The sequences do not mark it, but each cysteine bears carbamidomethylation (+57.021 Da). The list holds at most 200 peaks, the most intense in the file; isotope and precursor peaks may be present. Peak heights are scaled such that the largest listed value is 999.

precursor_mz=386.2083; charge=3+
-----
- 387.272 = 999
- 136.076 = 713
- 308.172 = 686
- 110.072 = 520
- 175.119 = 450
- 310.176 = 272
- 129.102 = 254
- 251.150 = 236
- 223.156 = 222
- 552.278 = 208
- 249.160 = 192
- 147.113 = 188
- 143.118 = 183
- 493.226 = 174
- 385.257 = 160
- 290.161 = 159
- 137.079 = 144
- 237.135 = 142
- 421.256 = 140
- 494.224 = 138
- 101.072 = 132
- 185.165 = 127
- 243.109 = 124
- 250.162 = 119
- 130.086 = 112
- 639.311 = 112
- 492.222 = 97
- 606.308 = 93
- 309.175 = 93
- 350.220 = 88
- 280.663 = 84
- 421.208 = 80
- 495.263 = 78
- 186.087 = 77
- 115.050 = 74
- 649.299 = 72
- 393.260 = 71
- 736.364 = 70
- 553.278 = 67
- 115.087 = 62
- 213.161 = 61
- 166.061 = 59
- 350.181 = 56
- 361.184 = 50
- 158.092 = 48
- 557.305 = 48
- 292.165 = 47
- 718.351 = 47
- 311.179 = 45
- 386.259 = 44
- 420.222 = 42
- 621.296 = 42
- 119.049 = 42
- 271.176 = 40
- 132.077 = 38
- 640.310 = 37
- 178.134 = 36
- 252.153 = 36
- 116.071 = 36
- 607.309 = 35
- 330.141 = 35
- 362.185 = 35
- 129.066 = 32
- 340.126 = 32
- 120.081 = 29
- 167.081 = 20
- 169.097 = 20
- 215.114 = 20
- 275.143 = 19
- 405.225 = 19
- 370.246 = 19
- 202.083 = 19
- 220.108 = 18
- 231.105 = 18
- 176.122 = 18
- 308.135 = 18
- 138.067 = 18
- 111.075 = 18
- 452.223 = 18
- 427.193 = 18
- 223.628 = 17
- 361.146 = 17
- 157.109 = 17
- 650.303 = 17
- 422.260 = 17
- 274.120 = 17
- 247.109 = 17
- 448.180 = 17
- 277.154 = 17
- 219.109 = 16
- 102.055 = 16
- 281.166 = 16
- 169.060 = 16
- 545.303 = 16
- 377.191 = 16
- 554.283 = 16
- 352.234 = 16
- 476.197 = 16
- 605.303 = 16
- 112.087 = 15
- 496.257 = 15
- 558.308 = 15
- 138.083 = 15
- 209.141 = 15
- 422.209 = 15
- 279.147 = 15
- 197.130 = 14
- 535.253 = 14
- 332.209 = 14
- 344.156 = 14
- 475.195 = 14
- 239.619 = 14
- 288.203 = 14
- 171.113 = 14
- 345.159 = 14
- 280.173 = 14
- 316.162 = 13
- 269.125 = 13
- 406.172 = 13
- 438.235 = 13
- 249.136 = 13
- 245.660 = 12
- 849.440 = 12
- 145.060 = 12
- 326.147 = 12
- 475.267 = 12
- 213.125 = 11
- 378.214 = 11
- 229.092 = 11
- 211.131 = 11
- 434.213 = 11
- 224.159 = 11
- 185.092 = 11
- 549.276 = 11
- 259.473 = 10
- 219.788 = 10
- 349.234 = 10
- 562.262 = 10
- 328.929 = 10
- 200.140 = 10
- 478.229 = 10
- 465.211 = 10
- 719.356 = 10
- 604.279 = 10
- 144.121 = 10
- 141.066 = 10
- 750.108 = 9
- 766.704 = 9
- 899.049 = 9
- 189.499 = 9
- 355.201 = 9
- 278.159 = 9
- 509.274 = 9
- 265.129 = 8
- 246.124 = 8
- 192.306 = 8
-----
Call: AVHLPSGGQYK
Confidence in the match: secure, 99%
PTMs: none
Precursor mass error: -0.5 ppm
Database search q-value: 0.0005
Protein's organism: Homo sapiens
Precursor neutral mass: 1155.603 Da
Stretches of unproven order: A1-V2
Assigned peaks:
m/z 147.11: y1 +K
m/z 310.18: y2 +Y
m/z 438.24: y3 +Q
m/z 552.28: y5 +GG
m/z 639.31: y6 +S
m/z 736.36: y7 +P
m/z 849.44: y8 +L
m/z 171.11: b2 +AV
m/z 308.17: b3 +H
m/z 421.26: b4 +L
m/z 211.13: b4++
m/z 129.10: y1-H2O
m/z 130.09: y1-NH3
m/z 292.17: y2-H2O
m/z 420.22: y3-H2O
m/z 421.21: y3-NH3
m/z 478.23: y4-NH3
m/z 239.62: y4-NH3++
m/z 535.25: y5-NH3
m/z 621.30: y6-H2O
m/z 718.35: y7-H2O
m/z 290.16: b3-H2O
m/z 143.12: a2
m/z 280.17: a3
m/z 393.26: a4
m/z 115.05: internal GG
m/z 145.06: internal SG
m/z 158.09: internal GQ-CO
m/z 167.08: internal PS-H2O
m/z 185.09: internal PS
m/z 186.09: internal GQ
m/z 202.08: internal SGG
m/z 209.14: internal VH-CO
m/z 223.16: internal HL-CO
m/z 237.14: internal VH
m/z 243.11: internal GGQ
m/z 251.15: internal HL
m/z 330.14: internal SGGQ
m/z 350.22: internal VHL
m/z 406.17: internal GGQY
m/z 427.19: internal PSGGQ
m/z 101.07: Q immonium
m/z 110.07: H immonium
m/z 136.08: Y immonium
m/z 111.08: H immonium iso1
m/z 137.08: Y immonium iso1
m/z 138.08: Y immonium iso2
m/z 144.12: a2 iso1
m/z 224.16: internal HL-CO iso1
m/z 252.15: internal HL iso1
m/z 309.18: b3 iso1
m/z 311.18: y2 iso1
m/z 422.21: y3-NH3 iso1
m/z 422.26: b4 iso1
m/z 553.28: y5 iso1
m/z 554.28: y5 iso2
m/z 640.31: y6 iso1
m/z 719.36: y7-H2O iso1

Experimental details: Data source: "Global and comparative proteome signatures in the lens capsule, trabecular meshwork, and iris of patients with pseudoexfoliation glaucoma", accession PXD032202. The sample was sourced from Homo sapiens. The sample was digested using trypsin. Acquisition details: instrument Q Exactive, fragmentation HCD.